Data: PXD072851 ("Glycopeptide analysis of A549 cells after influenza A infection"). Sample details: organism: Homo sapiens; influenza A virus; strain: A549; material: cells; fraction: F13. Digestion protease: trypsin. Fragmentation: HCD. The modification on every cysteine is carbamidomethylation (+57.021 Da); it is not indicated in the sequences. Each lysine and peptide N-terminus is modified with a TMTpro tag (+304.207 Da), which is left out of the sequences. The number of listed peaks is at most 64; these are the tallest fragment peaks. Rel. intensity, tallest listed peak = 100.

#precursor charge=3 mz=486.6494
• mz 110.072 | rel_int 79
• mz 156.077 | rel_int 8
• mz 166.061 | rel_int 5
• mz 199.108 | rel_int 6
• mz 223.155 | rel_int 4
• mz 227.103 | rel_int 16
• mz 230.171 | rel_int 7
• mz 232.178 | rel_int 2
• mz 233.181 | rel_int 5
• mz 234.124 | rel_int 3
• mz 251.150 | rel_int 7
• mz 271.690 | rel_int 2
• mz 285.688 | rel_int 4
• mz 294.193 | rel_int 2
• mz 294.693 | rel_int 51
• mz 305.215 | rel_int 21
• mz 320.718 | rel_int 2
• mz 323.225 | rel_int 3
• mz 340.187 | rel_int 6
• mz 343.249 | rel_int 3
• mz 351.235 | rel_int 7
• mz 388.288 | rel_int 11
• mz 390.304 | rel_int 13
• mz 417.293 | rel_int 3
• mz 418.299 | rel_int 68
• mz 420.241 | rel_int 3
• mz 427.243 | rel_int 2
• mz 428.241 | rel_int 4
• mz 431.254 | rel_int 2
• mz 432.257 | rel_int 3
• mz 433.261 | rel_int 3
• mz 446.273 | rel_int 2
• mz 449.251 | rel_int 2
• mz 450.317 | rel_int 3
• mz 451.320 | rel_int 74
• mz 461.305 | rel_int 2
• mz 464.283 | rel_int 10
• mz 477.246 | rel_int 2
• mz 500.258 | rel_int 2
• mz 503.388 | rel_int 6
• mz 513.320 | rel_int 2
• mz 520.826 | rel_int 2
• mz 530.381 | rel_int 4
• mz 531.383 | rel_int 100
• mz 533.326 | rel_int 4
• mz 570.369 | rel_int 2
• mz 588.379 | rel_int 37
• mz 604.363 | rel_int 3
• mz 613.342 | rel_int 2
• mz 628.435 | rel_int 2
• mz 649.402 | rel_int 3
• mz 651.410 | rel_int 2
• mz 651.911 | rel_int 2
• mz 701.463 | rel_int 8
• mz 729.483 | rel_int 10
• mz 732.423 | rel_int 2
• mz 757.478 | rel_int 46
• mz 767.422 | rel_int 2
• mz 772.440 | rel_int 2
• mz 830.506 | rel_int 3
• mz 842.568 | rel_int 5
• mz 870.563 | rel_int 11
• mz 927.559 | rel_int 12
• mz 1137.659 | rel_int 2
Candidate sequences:
1. LLPELHK (very strong, 99%)
PTMs: only the fixed ones | Error: +0.1 ppm | Matched intensity: 84% | Cleavages seen: 6 of 6 | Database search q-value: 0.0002 | Species: Homo sapiens | Precursor neutral mass: 1456.926 Da
Fragment assignments:
imm H: 110.07
PE-28 internal: 199.11
LH-28 internal: 223.16
PE internal: 227.10
LH internal: 251.15
y2^2: 294.69
tag ion: 305.22
LPE internal: 340.19
y3^2: 351.24
a1: 390.30
b1: 418.30
y1: 451.32
y5^2: 464.28
PELH internal: 477.25
a2: 503.39
y6^2: 520.83
b2: 531.38
y2-18: 570.37
y2: 588.38
b3: 628.44
y3: 701.46
a4: 729.48
b4: 757.48
y4: 830.51
a5: 842.57
b5: 870.56
y5: 927.56